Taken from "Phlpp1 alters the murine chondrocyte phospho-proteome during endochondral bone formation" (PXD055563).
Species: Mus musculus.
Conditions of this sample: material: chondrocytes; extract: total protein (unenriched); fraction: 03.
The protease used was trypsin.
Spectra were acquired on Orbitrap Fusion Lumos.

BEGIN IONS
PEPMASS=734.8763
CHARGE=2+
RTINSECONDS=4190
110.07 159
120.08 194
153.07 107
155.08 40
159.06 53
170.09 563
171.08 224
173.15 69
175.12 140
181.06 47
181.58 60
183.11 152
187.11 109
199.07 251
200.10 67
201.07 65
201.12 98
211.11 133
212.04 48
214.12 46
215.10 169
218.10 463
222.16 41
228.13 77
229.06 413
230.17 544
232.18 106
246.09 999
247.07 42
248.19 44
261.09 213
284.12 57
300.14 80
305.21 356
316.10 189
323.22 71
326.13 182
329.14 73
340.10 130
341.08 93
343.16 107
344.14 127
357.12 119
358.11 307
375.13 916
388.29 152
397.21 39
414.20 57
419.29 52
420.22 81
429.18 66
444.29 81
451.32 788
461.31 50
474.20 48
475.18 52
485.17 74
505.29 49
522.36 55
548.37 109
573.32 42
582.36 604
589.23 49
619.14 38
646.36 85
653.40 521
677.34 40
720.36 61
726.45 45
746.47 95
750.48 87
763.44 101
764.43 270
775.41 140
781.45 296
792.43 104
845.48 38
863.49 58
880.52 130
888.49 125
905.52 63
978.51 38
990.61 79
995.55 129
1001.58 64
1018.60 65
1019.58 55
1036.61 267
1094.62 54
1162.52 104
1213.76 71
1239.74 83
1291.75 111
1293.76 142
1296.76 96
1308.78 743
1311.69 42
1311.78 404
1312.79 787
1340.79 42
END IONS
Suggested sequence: NMEVDVQAMK(tmtpro)
Posterior probability: 99%
Could also be: none close
PTMs: a TMTpro tag on K10
Elemental formula: C55[13C]7H106N14[15N]2O20S2
Calculated monoisotopic mass: 1467.7386 Da
Error: -0.4 ppm
Bond coverage: 8 of 9
From protein: Sphingosine-1-phosphate lyase 1 (Sgpl1, Q8R0X7)
Species: Mus musculus
Neutral mass: 1467.738 Da
Order not shown by the fragments: N1-M2
Ions assigned: b2 = 246.09, b3 = 375.13, y1 = 451.32, y2 = 582.36, y3 = 653.40, a2 = 218.10, b2-NH3 = 229.06, whole tag = 305.21, b3-NH3 = 358.11, y4 = 781.45, y4-NH3 = 764.43, int. EVD-H2O = 326.13, y5 = 880.52, y6 = 995.55, int. EVD = 344.14, b3-H2O = 357.12, int. DVQ = 343.16, y4-H2O = 763.44, y5-NH3 = 863.49, int. DVQA = 414.20, y7 = 1094.62, int. MEVD = 475.18, b5 = 589.23, b4 = 474.20